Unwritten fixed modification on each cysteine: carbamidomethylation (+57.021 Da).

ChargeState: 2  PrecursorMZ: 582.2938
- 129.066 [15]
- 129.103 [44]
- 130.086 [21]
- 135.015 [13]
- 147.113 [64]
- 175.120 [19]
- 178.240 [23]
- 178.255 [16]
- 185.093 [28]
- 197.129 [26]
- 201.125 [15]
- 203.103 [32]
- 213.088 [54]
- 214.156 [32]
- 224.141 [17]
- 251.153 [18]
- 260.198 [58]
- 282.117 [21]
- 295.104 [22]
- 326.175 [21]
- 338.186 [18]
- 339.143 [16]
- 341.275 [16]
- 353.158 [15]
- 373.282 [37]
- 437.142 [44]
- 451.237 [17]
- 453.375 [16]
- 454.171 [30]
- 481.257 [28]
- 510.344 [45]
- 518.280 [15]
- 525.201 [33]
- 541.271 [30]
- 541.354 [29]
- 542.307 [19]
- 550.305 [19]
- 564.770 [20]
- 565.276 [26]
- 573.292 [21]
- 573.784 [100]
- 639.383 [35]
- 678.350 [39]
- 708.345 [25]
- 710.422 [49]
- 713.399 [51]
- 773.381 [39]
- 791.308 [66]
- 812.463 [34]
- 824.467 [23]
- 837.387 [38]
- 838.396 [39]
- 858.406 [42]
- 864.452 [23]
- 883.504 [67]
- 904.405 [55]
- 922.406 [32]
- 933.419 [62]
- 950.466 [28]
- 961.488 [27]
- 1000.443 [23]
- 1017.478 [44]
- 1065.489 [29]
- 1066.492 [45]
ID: (pyro)-QGGNNAEHILK, 99%
Monoisotopic mass: 1162.5731 Da
Error: -0.0 ppm
Explained intensity: 38%
Protein match: Microsomal triglyceride transfer protein homolog (dsc-4, G5ECG7)
Residues: 122-132
Organism: Caenorhabditis elegans
Order taken from the database: Q1-N4
Peaks accounted for: 129.10: y(1)-H2O, 130.09: y(1)-NH3, 147.11: y(1), 260.20: y(2), 373.28: y(3), 437.14: b(5)-NH3, 454.17: b(5), 510.34: y(4), 525.20: b(6), 573.29: precursor-H2O 2+, 573.78: precursor-NH3 2+, 639.38: y(5), 710.42: y(6), 791.31: b(8), 824.47: y(7), 904.41: b(9), 1000.44: b(10)-NH3, 1017.48: b(10)

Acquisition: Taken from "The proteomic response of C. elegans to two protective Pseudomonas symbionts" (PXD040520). Species of origin: Caenorhabditis elegans. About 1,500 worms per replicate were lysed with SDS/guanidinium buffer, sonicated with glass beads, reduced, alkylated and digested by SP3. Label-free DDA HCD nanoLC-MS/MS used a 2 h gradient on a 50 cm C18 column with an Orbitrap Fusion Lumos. Sample conditions: material: whole body; genotype: wild type; treatment: Escherichia coli OP50 (control); time: 12 h post L4 (young adult); medium: peptone-free medium plates. Protein digestion was performed with trypsin. Data were collected with HCD fragmentation on Orbitrap Fusion Lumos.